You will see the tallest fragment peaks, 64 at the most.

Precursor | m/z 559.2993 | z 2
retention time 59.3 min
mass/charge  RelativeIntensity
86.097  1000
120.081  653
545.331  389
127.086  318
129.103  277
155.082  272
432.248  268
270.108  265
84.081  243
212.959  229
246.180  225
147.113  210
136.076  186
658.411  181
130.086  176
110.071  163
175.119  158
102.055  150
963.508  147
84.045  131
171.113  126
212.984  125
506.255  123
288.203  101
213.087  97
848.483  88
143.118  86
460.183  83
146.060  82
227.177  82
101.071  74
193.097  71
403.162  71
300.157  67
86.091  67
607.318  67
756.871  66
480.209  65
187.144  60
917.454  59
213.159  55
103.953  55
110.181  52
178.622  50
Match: GPDW[Trp->Kynurenin]ILGEVK
Estimated probability: 0.90
PTMs: oxidation to kynurenine on W4
Chemical formula: C51H80N12O16
Calculated mass: 1116.5815 Da
Error: +2.3 ppm
Backbone bonds with an ion: 7 of 9
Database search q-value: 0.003
Protein: NADH dehydrogenase [ubiquinone] flavoprotein 1, mitochondrial (NDUFV1, P25708)
Position in protein: 72-81
Organism: Bos taurus
Precursor neutral mass: 1116.584 Da
Matched peaks: 86.097 is Imm-L/I; 545.331 is y5; 127.086 is a2; 129.103 is y1-H2O; 155.082 is b2; 432.248 is y4; 270.108 is b3; 84.081 is Imm-K-NH3; 246.180 is y2; 147.113 is y1; 658.411 is y6; 130.086 is y1-NH3; 102.055 is Imm-E; 963.508 is y8; 84.045 is Imm-E-H2O; 171.113 is int(LG); 213.087 is int(PD); 848.483 is y7; 143.118 is int(LG-CO); 460.183 is b4; 227.177 is int(IL); 403.162 is int(PDW[Trp->Kynurenin]); 300.157 is int(LGE)

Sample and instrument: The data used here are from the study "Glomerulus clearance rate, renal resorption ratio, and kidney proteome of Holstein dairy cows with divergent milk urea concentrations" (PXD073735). Origin (species): Bos taurus. Sample conditions: strain: German Holstein; material: kidney cortex and medulla; medium: total mixed ration, 15% crude protein. Cleaved with trypsin. MS/MS acquired on Q Exactive HF.